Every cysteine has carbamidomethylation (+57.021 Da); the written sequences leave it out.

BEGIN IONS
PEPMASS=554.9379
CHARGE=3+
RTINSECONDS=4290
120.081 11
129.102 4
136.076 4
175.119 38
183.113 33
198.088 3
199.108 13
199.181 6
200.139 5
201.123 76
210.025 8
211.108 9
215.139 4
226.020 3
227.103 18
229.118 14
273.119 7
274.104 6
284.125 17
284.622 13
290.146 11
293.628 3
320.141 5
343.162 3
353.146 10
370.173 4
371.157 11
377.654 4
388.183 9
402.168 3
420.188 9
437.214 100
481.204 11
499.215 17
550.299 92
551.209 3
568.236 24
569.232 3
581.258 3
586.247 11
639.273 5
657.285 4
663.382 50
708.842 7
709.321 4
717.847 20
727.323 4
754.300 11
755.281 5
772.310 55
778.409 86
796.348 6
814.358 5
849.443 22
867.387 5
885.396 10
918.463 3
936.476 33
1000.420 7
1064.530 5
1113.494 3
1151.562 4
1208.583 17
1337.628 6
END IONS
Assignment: EVPEGSQSADLLFDR
Confidence: 99%
Modified residues: none
Calculated monoisotopic mass: 1661.7897 Da
Bond coverage: 13 of 14
Species: Pisum sativum
Measured neutral mass: 1661.792 Da
Order not fixed by the main ion series: E1-V2
Peak labels:
175.119 → y1+
290.146 → y2+
437.214 → y3+
550.299 → y4+
663.382 → y5+
778.409 → y6+
849.443 → y7+
936.476 → y8+
1064.530 → y9+
1151.562 → y10+
1208.583 → y11+
1337.628 → y12+
717.847 → y13++
229.118 → b2+
727.323 → b7+
814.358 → b8+
885.396 → b9+
1000.420 → b10+
1113.494 → b11+
273.119 → y2-NH3+
420.188 → y3-NH3+
918.463 → y8-H2O+
708.842 → y13-H2O++
211.108 → b2-H2O+
581.258 → b6-H2O+
709.321 → b7-H2O+
796.348 → b8-H2O+
867.387 → b9-H2O+
201.123 → a2+
199.108 → internal PE-CO
227.103 → internal PE
274.104 → internal EGS
284.125 → internal PEG
371.157 → internal PEGS
499.215 → internal PEGSQ
586.247 → internal PEGSQS
120.081 → imm(F)

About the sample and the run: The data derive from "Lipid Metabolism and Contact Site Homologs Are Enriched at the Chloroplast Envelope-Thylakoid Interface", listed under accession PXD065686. The analysed material came from Lathyrus oleraceus. Sample details: material: chloroplast membrane fraction; extract: sucrose gradient membrane fraction, in-gel tryptic digest. enzyme=trypsin. Acquisition was done on Orbitrap Eclipse.